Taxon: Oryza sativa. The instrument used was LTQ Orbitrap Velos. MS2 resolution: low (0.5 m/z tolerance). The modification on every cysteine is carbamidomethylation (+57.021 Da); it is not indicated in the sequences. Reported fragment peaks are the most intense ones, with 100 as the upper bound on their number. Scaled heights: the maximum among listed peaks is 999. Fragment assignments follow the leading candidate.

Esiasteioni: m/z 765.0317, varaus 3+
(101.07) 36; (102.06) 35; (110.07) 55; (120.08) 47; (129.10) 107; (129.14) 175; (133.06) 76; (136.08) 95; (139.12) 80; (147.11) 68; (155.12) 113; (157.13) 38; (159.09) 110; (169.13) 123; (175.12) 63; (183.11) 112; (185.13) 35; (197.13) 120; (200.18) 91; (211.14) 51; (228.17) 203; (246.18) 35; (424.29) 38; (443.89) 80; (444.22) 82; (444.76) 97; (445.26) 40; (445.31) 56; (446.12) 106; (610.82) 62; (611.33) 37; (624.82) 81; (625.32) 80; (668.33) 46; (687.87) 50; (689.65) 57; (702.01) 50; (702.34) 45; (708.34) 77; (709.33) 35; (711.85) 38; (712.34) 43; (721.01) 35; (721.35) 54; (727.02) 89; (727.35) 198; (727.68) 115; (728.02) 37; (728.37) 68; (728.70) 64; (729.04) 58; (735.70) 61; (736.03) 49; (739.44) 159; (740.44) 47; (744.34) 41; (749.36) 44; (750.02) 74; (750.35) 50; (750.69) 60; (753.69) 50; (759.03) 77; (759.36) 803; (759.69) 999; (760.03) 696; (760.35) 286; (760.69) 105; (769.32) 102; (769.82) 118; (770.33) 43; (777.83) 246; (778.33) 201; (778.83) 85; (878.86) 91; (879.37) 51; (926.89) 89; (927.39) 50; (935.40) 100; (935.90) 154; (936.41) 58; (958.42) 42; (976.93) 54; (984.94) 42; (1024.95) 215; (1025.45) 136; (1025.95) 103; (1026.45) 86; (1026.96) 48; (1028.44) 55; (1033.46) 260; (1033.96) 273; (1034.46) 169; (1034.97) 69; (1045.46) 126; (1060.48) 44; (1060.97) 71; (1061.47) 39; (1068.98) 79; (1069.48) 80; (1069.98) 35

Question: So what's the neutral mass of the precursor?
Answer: Neutral mass: 2292.073 Da; formula: (m/z − 1.00728) × 3.

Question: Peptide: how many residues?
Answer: Residues: 20.

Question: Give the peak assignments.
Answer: y1 +K 147.11; y4 +DSP 446.12; y18++ 1033.46; b2 +QV 228.17; b7 879.37; y1-H2O 129.14; b2-NH3 211.14; b4-H3PO4 424.29; b6-H3PO4 668.33; b6-NH3 749.36; a1 101.07; a2 200.18; b18++ or b19-H3PO4++ 1025.45; precursor-H2O+++ 759.36; imm H 110.07; imm F 120.08

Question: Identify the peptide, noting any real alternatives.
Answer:
1) QVIT[+79.9663]LMLGHIDARFDGDSPK 85%
2) QVITLMLGHIDARFDGDS[+79.9663]PK 5%
The fragments leave the site open.

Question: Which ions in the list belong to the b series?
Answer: b2 and b7.

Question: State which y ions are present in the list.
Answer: y1, y4 and y18.